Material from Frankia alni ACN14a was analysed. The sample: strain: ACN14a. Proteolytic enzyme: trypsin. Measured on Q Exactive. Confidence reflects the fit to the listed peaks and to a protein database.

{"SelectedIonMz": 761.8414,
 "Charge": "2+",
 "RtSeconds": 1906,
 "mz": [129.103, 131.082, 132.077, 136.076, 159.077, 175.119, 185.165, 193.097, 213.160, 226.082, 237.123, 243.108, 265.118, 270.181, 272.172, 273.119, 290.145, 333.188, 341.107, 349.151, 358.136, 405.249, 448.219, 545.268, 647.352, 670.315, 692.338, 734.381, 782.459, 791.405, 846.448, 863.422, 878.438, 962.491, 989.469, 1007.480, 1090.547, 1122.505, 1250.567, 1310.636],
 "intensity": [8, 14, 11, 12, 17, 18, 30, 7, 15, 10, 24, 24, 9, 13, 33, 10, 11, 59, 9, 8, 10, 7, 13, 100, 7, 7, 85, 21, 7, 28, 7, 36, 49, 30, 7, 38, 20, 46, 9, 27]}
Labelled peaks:
  131.082 a2
  159.077 b2
  175.119 y1
  243.108 NQ internal
  273.119 b3
  333.188 y3
  358.136 NQD internal
  448.219 y4
  545.268 y5
  692.338 y6
  791.405 y7
  878.438 y8
  989.469 y9-H2O
  1007.480 y9
  1122.505 y10
  1250.567 y11
Peptide: SANQDESVFPDGTR
Chance of being right: 99%
Formula: C62H95N19O26
Theoretical neutral mass: 1521.6696 Da
Matched intensity: 59%
Source protein: Cytochrome P450 (FRAAL3377, Q0RKD7)
Taxon: Frankia alni
Residues whose order the peaks leave open: S1-A2, G12-T13
Probably mixed in: IVGYQVESTATQAR, charge 2, m/z 761.90; its peaks: b2 213.160, b3 270.181, y6 647.352, y7 734.381, y8 863.422, y9 962.491, y10 1090.547, y12 1310.636